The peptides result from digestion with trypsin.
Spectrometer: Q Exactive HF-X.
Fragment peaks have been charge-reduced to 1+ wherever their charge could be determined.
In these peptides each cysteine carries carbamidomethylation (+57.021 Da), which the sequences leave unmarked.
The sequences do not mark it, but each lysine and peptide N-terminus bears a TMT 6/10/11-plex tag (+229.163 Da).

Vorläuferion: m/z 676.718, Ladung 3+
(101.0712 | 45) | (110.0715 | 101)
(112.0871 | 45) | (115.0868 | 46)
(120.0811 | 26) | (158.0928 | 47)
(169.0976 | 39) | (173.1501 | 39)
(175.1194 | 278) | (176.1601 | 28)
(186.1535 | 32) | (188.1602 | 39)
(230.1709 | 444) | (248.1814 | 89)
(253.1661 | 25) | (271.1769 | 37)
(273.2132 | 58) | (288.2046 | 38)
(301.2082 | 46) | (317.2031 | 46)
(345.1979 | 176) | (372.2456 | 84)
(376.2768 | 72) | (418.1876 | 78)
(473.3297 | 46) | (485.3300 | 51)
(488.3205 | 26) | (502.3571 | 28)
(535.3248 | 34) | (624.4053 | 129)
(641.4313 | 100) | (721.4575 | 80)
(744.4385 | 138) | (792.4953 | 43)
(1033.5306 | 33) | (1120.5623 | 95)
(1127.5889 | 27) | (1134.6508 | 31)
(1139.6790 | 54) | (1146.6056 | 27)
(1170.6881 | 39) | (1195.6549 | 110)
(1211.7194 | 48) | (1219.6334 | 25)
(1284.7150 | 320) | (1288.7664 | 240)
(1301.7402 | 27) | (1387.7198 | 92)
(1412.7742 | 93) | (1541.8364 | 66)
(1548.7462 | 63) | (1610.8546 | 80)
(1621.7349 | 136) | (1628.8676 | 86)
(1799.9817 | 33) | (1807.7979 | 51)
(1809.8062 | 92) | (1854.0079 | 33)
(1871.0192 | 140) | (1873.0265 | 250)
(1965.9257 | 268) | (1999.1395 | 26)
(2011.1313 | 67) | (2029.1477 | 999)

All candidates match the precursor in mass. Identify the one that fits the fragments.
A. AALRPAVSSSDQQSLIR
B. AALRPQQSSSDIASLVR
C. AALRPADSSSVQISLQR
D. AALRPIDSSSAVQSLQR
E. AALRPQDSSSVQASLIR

Option A. Totals of matched b and y ions: 14 for A, 7 for B, 11 for C, 7 for D and 9 for E.

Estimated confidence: confident, 99%
Ions assigned: 101.0712 is Imm-Q, 112.0871 is Imm-R-NH3, 158.0928 is y1-NH3, 175.1194 is y1, 230.1709 is whole tag, 271.1769 is y2-NH3, 273.2132 is a1, 288.2046 is y2, 301.2082 is b1, 372.2456 is b2, 485.3300 is b3, 488.3205 is y4, 624.4053 is b4-NH3, 641.4313 is b4, 721.4575 is b5-NH3, 744.4385 is y6, 792.4953 is b6-NH3, 1033.5306 is y9, 1120.5623 is y10, 1219.6334 is y11, 1284.7150 is b11, 1387.7198 is y13, 1412.7742 is b12